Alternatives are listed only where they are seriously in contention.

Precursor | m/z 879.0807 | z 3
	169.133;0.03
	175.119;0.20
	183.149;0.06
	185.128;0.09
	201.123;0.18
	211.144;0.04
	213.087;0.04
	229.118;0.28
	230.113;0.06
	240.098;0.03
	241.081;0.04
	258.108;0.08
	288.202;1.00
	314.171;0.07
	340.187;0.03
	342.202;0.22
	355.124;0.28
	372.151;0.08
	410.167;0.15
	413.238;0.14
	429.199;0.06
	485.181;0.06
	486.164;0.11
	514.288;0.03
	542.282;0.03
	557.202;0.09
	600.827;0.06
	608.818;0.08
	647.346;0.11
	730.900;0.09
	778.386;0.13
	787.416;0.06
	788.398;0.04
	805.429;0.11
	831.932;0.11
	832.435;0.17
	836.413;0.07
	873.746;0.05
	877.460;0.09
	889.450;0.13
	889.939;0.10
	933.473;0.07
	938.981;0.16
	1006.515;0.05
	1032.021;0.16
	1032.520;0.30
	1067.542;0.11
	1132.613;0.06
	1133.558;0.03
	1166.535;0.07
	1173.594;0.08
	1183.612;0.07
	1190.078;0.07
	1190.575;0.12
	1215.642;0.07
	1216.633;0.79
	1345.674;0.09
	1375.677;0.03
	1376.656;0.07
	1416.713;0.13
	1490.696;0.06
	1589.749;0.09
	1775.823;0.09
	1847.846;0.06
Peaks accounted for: 175.119: y_1+ +R; 288.202: y_2+ +I; 647.346: y_5+ +FPD; 600.827: y_10++; 730.900: y_12++ +FL; 831.932: y_14++ +SD; 889.450: y_15++ +D; 938.981: y_16++ +V; 1032.021: y_17++ +W; 1067.542: y_18++ +A; 241.081: b_2+ +[Gln->pyro-Glu]-QE; 355.124: b_3+ +N; 1183.612: y_10-NH3+; 213.087: a_2+; 832.435: y_14++ isotope; 1032.520: y_17++ isotope
Matches:
1. [Gln->pyro-Glu]-QENM[Oxidation]AWVDSDFLPVSNRFPDIR (0.99)
Precursor error: +1.1 ppm
Share of listed intensity explained: 39%
Cleavages seen: 12 of 21
Protein's organism: Ruegeria pomeroyi
Residues whose order the peaks leave open: Q1-E2, S9-D10, F11-L12, P13-R17, F18-D20
Probable co-eluting peptide: DIIAEPLEVMGLTNSR, 2+, precursor 879.46. Ions: 229.118: b_2+; 342.202: b_3+; 413.238: b_4+; 542.282: b_5+; 778.386: y_7+; 877.460: y_8+; 1216.633: y_11+; 1345.674: y_12+; 1416.713: y_13+

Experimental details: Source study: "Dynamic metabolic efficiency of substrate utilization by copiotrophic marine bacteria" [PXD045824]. Organisms in this study: Alteromonas macleodii and Ruegeria pomeroyi DSS-3. Sample details: strain: DSS-3; material: cells; medium: acetate. Peptides were produced with trypsin as the protease. Instrument of acquisition: Orbitrap Fusion.